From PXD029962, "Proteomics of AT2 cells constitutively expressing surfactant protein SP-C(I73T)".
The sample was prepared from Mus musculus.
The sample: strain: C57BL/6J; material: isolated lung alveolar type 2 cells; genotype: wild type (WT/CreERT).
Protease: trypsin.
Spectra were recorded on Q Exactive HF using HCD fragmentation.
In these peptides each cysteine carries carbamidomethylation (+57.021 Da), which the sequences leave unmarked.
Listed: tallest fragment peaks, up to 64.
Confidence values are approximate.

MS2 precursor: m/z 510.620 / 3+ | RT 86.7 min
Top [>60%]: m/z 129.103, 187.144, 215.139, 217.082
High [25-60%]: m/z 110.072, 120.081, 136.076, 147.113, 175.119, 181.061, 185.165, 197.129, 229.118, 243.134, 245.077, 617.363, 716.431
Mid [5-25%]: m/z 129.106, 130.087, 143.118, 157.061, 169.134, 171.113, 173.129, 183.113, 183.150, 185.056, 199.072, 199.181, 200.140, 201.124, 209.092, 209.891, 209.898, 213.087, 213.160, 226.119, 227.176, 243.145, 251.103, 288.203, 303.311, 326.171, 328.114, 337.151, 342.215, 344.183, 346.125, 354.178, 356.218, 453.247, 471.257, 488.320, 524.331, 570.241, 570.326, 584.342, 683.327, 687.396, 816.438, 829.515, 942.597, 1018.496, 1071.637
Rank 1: DETIEIIVENKVK
How sure: very strong, 99%
Elemental formula: C67H116N16O24; Calculated monoisotopic mass: 1528.8348 Da; Intensity explained: 36%; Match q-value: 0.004; Specificity: one end was not made by the enzyme
Fragment annotation: 129.10 is y1-H2O | 130.09 is y1-NH3 | 147.11 is y1 | 217.08 is a2 | 245.08 is b2 | 326.17 is internal ETI-H2O | 328.11 is b3-H2O | 342.22 is internal NKV | 344.18 is internal ETI | 346.13 is b3 | 356.22 is internal IEI | 471.26 is internal VENK | 488.32 is y4 | 570.24 is b5-H2O | 617.36 is y5 | 683.33 is b6-H2O | 716.43 is y6 | 829.52 is y7 | 942.60 is y8 | 1071.64 is y9